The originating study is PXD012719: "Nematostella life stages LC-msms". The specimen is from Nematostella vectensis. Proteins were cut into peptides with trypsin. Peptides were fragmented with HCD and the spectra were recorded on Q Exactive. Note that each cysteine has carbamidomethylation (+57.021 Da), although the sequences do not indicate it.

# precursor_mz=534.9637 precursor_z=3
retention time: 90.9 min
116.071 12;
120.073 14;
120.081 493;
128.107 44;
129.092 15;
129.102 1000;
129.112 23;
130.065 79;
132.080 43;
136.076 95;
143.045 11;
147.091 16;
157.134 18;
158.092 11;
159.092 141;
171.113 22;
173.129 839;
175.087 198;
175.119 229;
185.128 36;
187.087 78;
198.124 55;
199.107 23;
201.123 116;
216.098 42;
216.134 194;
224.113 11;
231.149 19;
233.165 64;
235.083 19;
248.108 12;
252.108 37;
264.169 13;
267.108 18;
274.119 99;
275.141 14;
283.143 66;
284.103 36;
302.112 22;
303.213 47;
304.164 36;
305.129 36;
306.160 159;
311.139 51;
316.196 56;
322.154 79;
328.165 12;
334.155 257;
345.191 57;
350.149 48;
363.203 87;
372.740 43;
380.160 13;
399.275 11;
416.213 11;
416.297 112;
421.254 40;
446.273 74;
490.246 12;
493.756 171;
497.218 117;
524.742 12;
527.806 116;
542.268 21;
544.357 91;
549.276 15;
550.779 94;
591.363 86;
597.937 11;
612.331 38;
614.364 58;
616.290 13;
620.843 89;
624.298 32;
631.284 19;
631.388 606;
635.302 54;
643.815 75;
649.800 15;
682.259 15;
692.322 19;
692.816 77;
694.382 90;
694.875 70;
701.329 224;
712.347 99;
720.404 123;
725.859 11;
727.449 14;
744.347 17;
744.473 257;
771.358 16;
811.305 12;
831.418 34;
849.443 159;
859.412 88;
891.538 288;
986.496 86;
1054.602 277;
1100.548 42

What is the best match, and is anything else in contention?
SKFWYFISQLKR (secure)

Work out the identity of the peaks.
immonium F = 120.081, immonium R = 129.112, immonium Y = 136.076, y1-NH3 = 158.092, immonium W = 159.092, int. IS-CO = 173.129, y1 = 175.119, b2-H2O = 198.124, b2-NH3 = 199.107, int. IS = 201.123, int. SQ = 216.098, b2 = 216.134, y4-NH3^2+ = 264.169, b4^2+ = 275.141, int. YF-CO = 283.143, y2 = 303.213, int. FW-CO = 306.160, int. YF = 311.139, y5^2+ = 316.196, int. WY-CO = 322.154, int. FW = 334.155, b3-H2O = 345.191, int. WY = 350.149, b3 = 363.203, y6^2+ = 372.740, y3-NH3 = 399.275, y3 = 416.297, y7^2+ = 446.273, int. FWY = 497.218, y8^2+ = 527.806, y4 = 544.357, b4 = 549.276, y9-NH3^2+ = 612.331, y5-NH3 = 614.364, y9^2+ = 620.843, y5 = 631.388, y10^2+ = 694.382, b5 = 712.347, y6-NH3 = 727.449, y6 = 744.473, a6 = 831.418, b6 = 859.412, y7 = 891.538, y8 = 1054.602

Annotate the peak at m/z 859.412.
At m/z 859.412 the ion is b6, which denotes the first 6 residues (SKFWYF), charge 1+.

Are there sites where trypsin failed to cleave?
Yes, 2; the enzyme did not cut after K2 and K11.

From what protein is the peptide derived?
60S ribosomal protein L18a (NEMVEDRAFT_v1g163400, A7RW50), residues 42 to 53.